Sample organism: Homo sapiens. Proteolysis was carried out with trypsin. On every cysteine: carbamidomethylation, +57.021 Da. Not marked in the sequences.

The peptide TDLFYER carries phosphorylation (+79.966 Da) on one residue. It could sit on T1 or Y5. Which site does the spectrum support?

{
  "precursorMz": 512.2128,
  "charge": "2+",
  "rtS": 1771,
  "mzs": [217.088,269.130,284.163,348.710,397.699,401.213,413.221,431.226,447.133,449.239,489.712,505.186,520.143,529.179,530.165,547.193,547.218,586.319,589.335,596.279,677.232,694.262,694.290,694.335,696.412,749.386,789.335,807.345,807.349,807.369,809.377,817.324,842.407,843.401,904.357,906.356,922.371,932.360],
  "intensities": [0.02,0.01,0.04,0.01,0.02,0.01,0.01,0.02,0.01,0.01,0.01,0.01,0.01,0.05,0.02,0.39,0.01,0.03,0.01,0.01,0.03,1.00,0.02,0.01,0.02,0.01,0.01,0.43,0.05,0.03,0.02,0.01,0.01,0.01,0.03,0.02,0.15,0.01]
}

The ions y3 at 547.193, y4 at 694.262 and y5 at 807.345 fit Y5 and not T1. Position of the modification: Y5. Written out: TDLFY[Phospho]ER.

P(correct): 99%
Fragment annotation: 547.193 [y3], 694.262 [y4], 807.345 [y5], 922.371 [y6], 529.179 [y3-H2O], 530.165 [y3-NH3], 677.232 [y4-NH3], 789.335 [y5-H2O], 904.357 [y6-H2O]